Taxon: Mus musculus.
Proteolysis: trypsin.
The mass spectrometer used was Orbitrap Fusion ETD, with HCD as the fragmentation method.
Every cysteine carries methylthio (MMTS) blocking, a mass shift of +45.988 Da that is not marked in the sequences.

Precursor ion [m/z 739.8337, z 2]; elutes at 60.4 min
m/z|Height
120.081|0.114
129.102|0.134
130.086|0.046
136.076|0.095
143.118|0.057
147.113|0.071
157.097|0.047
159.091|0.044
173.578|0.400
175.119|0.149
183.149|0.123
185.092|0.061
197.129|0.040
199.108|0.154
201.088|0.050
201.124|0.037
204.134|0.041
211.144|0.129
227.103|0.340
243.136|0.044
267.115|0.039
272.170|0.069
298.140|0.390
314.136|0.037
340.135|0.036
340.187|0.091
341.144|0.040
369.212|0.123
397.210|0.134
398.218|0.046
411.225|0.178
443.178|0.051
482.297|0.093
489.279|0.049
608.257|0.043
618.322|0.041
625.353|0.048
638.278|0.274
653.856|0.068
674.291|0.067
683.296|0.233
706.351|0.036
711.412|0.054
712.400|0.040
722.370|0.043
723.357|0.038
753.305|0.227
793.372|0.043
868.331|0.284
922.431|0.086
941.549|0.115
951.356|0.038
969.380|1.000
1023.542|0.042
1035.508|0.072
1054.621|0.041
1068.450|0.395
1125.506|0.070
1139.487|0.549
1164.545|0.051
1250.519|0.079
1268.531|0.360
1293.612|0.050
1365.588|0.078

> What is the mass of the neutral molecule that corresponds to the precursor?
By the relation M = (m/z − 1.00728) × 2, M is 1477.653 Da.

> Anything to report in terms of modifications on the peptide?
Nope.

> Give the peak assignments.
m/z 175.119: y1
m/z 183.149: a2
m/z 199.108: int PE-CO
m/z 201.088: int EA
m/z 201.124: int VT
m/z 211.144: b2
m/z 227.103: int PE
m/z 298.140: int PEA
m/z 340.187: b3
m/z 397.210: int PEAV
m/z 411.225: b4
m/z 489.279: y5
m/z 638.278: y6
m/z 674.291: y13-H2O^2
m/z 683.296: y13^2
m/z 753.305: y7
m/z 868.331: y8
m/z 969.380: y9
m/z 1068.450: y10
m/z 1139.487: y11
m/z 1250.519: y12-H2O
m/z 1268.531: y12
m/z 1365.588: y13

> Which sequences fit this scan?
LPEAVTDDCGSLGR [near certain]

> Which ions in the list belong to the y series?
y1, y5, y6, y7, y8, y9, y10, y11, y12 and y13.

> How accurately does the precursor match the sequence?
The m/z should be 739.8343 in theory, so the error is -0.9 ppm.